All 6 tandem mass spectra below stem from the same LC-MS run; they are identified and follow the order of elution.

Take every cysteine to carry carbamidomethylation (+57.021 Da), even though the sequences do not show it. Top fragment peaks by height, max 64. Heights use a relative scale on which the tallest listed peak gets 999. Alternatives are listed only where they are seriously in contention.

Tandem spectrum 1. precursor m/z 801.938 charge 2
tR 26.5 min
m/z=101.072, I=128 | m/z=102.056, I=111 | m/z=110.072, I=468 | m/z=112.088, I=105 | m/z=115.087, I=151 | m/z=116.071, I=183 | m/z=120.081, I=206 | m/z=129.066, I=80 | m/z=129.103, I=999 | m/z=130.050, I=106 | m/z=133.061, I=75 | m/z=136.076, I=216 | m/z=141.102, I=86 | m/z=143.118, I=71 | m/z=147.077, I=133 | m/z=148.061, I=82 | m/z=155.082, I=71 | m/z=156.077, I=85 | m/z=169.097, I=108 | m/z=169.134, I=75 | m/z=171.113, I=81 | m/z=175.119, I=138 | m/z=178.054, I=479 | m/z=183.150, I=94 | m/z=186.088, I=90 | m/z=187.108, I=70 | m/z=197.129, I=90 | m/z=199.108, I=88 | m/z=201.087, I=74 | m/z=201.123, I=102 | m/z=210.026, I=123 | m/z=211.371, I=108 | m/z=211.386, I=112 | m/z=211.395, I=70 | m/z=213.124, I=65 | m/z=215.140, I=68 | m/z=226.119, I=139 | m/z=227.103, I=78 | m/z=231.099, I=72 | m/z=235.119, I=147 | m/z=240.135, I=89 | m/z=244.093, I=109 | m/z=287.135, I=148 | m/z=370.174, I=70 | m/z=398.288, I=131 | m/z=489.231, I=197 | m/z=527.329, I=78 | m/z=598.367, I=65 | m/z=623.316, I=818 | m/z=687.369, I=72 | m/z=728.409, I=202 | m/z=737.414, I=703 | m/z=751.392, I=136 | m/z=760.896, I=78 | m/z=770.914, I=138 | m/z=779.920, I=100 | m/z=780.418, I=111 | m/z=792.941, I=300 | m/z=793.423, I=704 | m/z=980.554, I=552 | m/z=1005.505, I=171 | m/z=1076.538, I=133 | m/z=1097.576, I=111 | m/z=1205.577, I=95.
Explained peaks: y5 (623.316); prec-NH3 2+ (793.423); b9 (980.554); Imm-F (120.081); b13 2+ (728.409); y9 (1005.505); y2-NH3 (287.135); y10 (1076.538); b3 (398.288); Imm-E (102.056); y1-H2O (130.050); Imm-R-NH3 (112.088); y11 (1205.577); y1 (148.061); b4 (527.329); b5 (598.367)
Putative peptide: KLREAPVADTFARE (90%)
Elemental formula: C70H115N21O22 | Precursor neutral mass: 1601.861 Da

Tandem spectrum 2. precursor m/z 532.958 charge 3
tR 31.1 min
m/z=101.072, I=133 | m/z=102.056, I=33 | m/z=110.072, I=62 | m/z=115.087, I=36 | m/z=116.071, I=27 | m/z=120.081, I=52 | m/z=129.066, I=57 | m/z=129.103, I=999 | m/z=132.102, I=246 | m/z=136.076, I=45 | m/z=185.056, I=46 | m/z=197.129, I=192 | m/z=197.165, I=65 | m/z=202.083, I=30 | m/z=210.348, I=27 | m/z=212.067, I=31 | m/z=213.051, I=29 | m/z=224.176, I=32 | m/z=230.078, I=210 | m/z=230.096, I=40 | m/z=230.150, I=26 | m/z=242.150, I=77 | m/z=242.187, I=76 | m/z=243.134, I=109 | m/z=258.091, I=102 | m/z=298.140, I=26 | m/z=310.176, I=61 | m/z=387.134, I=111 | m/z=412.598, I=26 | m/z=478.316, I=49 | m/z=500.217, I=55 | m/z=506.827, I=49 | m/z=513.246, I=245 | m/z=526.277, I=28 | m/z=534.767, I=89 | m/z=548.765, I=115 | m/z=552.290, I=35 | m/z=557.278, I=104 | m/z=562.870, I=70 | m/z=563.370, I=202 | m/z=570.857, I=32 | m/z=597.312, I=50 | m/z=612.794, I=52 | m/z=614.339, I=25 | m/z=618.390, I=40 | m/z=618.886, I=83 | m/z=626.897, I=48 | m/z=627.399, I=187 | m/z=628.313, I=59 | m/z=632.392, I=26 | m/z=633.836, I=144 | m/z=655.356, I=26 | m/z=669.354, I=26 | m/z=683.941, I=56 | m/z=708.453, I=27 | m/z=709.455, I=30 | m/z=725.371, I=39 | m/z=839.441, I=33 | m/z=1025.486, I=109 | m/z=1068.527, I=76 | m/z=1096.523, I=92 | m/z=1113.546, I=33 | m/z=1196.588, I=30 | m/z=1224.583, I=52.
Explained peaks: y1 (132.102); b11 2+ (633.836); Imm-Q (101.072); y2-NH3 (243.134); y2-H2O (242.150); b2 (242.187); b5 (628.313); y8-NH3 (839.441); Imm-E (102.056); b2-H2O (224.176); b12 2+ (669.354)
Putative peptide: KIPCELPRGTNAQI (90%)
Elemental formula: C68H117N21O21S | Precursor neutral mass: 1595.852 Da

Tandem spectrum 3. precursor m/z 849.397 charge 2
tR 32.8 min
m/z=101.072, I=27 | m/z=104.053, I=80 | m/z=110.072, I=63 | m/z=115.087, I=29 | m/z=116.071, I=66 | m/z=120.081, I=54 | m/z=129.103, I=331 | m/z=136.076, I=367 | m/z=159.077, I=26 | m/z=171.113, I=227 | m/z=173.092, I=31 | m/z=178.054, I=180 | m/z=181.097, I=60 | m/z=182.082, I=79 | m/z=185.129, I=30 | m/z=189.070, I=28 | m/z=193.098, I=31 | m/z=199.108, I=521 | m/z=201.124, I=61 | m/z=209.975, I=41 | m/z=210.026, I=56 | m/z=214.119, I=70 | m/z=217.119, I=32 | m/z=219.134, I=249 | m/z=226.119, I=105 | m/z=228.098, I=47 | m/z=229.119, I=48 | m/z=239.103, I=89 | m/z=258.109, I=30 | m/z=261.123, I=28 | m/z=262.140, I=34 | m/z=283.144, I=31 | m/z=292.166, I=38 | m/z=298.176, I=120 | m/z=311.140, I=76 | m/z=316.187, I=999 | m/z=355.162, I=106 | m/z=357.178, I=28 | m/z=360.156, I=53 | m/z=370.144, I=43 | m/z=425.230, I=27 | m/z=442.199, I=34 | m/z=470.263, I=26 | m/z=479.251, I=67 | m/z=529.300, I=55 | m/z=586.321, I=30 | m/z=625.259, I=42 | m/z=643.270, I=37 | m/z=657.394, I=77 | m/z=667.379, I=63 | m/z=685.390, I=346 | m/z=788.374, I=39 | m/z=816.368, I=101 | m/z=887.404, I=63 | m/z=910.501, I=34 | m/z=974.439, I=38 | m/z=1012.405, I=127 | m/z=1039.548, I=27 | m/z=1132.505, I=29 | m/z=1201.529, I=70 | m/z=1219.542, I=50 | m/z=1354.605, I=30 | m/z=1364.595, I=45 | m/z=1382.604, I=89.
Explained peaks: y3 (316.187); Imm-Y (136.076); y2 (219.134); y3-H2O (298.176); b2-H2O (226.119); b7 (816.368); b13 (1382.604); b12-H2O (1201.529); y4 (479.251); b8 (887.404); y2-H2O (201.124); b12 (1219.542); b13-H2O (1364.595); a7 (788.374); b9 (974.439); a13 (1354.605); b11 (1132.505); Imm-Q (101.072)
Putative peptide: KDNQCGIASSASYPTV (90%)
Elemental formula: C70H112N20O27S | Precursor neutral mass: 1696.779 Da
Apparently also in the isolation window: KSLAEGVPQESGGSMGY/2 at m/z 848.90, with y1 (182.082); y2 (239.103); y3 (370.144); b5 (529.300); b6 (586.321); b7 (685.390); b9 (910.501); y10 (1012.405); b10 (1039.548)

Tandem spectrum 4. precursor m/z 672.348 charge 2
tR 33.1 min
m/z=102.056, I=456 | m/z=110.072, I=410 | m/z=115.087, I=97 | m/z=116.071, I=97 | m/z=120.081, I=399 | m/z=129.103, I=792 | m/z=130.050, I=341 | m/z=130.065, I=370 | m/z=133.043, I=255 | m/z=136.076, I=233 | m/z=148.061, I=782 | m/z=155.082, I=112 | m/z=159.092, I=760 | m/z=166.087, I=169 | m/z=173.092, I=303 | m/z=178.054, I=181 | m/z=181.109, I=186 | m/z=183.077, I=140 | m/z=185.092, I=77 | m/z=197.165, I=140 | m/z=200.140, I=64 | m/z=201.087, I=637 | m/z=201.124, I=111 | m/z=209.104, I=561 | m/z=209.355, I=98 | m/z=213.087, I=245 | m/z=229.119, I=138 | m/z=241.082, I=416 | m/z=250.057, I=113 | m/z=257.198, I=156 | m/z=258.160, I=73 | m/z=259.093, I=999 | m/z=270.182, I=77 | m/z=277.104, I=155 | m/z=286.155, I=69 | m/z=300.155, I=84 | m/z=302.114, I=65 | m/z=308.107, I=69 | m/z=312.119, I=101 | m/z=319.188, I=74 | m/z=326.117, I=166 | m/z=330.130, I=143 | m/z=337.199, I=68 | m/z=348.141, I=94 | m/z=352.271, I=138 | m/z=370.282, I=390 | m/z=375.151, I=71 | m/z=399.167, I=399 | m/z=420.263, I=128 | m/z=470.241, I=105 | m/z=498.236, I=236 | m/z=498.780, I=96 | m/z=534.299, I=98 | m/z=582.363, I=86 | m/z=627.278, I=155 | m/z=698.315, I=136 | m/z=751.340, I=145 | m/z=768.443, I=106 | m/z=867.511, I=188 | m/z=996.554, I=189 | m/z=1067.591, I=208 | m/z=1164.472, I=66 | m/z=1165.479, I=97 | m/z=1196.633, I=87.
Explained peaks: y2-H2O (259.093); y1 (148.061); Imm-W (159.092); Imm-E (102.056); int PDW (399.167); b3 (370.282); y1-H2O (130.050); int PDWV (498.236); b9 (1067.591); b8 (996.554); b7 (867.511); b2 (257.198); y2 (277.104); int PDWVE (627.278); y3-H2O (330.130); b3-H2O (352.271); int PDWVEA (698.315); b6 (768.443); b9 2+ (534.299); b8 2+ (498.780); y3 (348.141); b10 (1196.633); b5 (582.363); int VEA (300.155)
Putative peptide: KKLPDWVEAEE (99%)
Elemental formula: C61H94N14O20 | Precursor neutral mass: 1342.681 Da

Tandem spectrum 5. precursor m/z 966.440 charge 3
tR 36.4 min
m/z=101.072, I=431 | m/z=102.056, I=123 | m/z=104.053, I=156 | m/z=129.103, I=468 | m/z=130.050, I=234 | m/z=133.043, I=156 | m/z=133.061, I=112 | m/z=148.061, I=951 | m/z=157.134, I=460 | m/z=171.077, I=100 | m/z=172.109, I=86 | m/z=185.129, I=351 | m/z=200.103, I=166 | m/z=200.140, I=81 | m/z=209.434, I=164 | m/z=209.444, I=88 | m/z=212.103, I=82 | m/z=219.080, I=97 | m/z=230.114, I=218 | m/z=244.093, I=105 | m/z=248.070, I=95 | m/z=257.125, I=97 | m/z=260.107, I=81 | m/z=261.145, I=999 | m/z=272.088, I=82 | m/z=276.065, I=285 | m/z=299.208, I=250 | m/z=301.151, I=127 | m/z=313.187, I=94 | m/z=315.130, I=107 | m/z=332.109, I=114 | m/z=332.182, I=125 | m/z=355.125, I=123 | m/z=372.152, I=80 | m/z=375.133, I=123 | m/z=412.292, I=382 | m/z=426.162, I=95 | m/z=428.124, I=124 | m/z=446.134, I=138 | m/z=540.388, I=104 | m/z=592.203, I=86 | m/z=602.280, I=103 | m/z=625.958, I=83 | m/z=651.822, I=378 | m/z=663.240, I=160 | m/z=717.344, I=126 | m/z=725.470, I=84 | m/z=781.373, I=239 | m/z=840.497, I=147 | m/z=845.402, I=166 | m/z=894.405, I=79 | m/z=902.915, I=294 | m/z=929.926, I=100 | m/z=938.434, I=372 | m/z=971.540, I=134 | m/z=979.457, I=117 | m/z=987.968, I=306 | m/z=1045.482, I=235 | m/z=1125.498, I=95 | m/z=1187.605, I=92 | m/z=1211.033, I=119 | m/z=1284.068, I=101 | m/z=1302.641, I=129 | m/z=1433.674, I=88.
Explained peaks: y2 (261.145); y1 (148.061); int AL-CO (157.134); Imm-Q (101.072); b4 (412.292); b12 2+ (651.822); b17 2+ (938.434); int AL (185.129); b18 2+ (987.968); b16 2+ (902.915); int DC (276.065); b3 (299.208); b14 2+ (781.373); b19 2+ (1045.482); y1-H2O (130.050); int TQ (230.114); int QA (200.103); b15 2+ (845.402); Imm-M (104.053); Imm-C(cam) (133.043); b8 (840.497); b9 (971.540); b12 (1302.641); int TQA (301.151); b13 2+ (717.344); y3 (332.182); Imm-E (102.056); int DMQ (375.133); b22-NH3 2+ (1211.033); b18-NH3 2+ (979.457); int SED (332.109); int QDA (315.130); int QD (244.093); b5 (540.388); b17-NH3 2+ (929.926); int MS (219.080); int QQ (257.125); int CS (248.070); b20 2+ (1125.498); int QAL (313.187); b11 (1187.605); b13 (1433.674); int QA-CO (172.109); b7 (725.470); int TQ-H2O (212.103); int MQ (260.107); b2 (200.140); int QQD (372.152); b16-NH3 2+ (894.405)
Putative peptide: KAVIKNADMSEDMQQDAVDCSTQALE (99%)
Elemental formula: C116H193N33O47S3 | Precursor neutral mass: 2896.298 Da

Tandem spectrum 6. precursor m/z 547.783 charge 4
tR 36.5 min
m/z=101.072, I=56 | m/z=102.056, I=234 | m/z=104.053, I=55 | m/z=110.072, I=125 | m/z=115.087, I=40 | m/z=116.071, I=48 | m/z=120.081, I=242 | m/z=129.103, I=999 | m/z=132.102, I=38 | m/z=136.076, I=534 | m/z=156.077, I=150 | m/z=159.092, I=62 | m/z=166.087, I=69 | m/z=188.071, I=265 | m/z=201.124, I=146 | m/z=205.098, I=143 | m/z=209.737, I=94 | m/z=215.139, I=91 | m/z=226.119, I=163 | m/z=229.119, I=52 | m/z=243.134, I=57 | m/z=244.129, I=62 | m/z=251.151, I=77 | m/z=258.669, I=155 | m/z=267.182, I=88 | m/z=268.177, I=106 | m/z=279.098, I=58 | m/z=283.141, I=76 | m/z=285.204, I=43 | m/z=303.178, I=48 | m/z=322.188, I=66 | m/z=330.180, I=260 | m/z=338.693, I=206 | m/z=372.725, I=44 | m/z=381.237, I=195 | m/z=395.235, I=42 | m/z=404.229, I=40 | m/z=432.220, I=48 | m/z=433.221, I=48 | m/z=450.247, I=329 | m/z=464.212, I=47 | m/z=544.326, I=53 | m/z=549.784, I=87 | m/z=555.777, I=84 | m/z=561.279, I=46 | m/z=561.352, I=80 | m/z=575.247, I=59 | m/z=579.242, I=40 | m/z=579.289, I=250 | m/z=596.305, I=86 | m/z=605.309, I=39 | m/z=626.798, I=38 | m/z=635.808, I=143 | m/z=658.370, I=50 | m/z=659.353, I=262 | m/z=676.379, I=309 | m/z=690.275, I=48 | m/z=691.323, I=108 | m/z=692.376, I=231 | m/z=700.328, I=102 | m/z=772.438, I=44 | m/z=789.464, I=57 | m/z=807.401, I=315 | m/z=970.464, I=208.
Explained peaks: Imm-Y (136.076); y3 (450.247); y6 (807.401); b5 (676.379); b5-NH3 (659.353); b5-NH3 2+ (330.180); y4 (579.289); Imm-F (120.081); Imm-E (102.056); y5 (692.376); y7 (970.464); b5 2+ (338.693); int DL-CO (201.124); y10 2+ (635.808); y11-H2O 2+ (691.323); b2-NH3 (268.177); y11 2+ (700.328); int LE-CO (215.139); y8 2+ (549.784); b4 (561.352); y1 (166.087); y2 (322.188); int DK (244.129); int YD (279.098); b6 (789.464); int LE (243.134); Imm-Q (101.072); b4-NH3 (544.326); int DL (229.119); b5-H2O (658.370); y3-NH3 (433.221); int GDKY (464.212); y4-H2O (561.279); b6-NH3 (772.438); b2 (285.204); b6 2+ (395.235); y10-H2O 2+ (626.798)
Putative peptide: KRIYDLEGDKYDLEQRF (99%)
Elemental formula: C98H150N26O31 | Precursor neutral mass: 2187.103 Da

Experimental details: Species sampled: Macrostomum lignano. Sample conditions: strain: DV1; material: tail tissue; extract: deglycosylated. Protein cleavage by Lys-N. Note that the data were acquired on Q Exactive with HCD fragmentation.